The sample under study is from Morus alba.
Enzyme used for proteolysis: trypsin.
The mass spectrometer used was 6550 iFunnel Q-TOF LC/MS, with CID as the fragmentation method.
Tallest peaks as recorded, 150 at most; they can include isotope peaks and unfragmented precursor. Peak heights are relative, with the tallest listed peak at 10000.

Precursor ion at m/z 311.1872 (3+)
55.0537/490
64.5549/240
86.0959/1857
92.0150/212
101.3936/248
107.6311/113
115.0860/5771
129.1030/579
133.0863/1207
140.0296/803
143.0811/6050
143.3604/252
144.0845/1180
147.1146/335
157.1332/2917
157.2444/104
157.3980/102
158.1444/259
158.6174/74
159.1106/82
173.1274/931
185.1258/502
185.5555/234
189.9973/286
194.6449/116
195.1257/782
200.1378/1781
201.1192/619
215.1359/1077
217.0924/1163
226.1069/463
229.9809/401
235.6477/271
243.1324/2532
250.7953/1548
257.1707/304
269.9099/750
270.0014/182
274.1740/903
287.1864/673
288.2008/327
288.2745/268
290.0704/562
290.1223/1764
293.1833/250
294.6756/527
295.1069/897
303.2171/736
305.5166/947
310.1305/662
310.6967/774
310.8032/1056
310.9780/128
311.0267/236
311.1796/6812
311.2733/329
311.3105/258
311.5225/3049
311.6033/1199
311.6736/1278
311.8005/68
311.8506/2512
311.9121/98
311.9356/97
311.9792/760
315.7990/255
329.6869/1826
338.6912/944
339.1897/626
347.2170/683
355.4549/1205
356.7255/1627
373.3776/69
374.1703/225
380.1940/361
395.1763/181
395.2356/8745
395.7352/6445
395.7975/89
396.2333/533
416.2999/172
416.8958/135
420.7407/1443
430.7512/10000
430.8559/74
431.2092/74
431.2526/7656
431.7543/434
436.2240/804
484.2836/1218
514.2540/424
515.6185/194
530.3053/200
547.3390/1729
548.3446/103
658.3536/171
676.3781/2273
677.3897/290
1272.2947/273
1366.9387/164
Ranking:
1. AALEMLKR: 0.90
Modified residues: none
Mass error: +8.2 ppm
Cleavages seen: 6 of 7
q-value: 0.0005
From protein: Carboxypeptidase (L484_017046, W9SAG0)
Residues: 484-491
Ions assigned: 303.2171 is y2; 416.2999 is y3; 547.3390 is y4; 274.1740 is y4 2+; 676.3781 is y5; 338.6912 is y5 2+; 395.2356 is y6 2+; 430.7512 is y7 2+; 143.0811 is b2; 200.1378 is y3-NH3 2+; 530.3053 is y4-NH3; 329.6869 is y5-H2O 2+; 115.0860 is a2; 243.1324 is int(LE); 86.0959 is imm. L/I; 144.0845 is b2 M+1; 339.1897 is y5 2+ M+1; 395.7352 is y6 2+ M+1; 396.2333 is y6 2+ M+2; 431.2526 is y7 2+ M+1; 431.7543 is y7 2+ M+2; 548.3446 is y4 M+1